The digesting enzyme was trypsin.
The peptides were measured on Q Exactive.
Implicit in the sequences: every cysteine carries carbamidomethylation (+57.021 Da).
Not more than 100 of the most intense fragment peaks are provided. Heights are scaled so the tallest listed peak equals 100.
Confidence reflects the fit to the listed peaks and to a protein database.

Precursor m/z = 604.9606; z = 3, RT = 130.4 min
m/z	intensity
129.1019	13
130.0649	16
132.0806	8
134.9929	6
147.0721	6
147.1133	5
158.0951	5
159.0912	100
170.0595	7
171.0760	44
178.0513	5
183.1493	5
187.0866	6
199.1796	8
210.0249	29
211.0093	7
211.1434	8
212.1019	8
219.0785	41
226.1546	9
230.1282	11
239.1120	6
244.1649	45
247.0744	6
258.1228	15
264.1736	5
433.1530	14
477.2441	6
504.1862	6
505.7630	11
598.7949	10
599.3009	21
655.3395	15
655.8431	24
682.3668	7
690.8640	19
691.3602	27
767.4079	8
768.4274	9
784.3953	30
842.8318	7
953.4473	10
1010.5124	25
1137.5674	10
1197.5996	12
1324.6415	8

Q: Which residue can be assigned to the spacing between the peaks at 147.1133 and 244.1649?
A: With a residue mass of 97.0528, proline (P) matches the gap of 97.0516.

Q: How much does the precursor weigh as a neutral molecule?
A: Computed: 1811.860 Da. Method: (m/z − 1.00728) × 3.

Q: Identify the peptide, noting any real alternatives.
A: {"DMWALWGWHRTEPK": 0.99}

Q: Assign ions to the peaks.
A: 129.1019 [y1-H2O] | 147.1133 [y1] | 159.0912 [W immonium] | 219.0785 [a2] | 226.1546 [y2-H2O] | 230.1282 [int WA-CO] | 244.1649 [y2] | 247.0744 [b2] | 258.1228 [int WA] | 433.1530 [b3] | 477.2441 [y7 2+] | 504.1862 [b4] | 505.7630 [y8 2+] | 598.7949 [y9 2+] | 655.3395 [y10 2+] | 690.8640 [y11 2+] | 691.3602 [y11 2+ 13C] | 767.4079 [y6] | 1010.5124 [y8]

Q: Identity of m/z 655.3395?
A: m/z 655.3395 is y10 2+: the last 10 residues (LWGWHRTEPK), charge 2+.

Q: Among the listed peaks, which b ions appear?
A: b2, b3 and b4.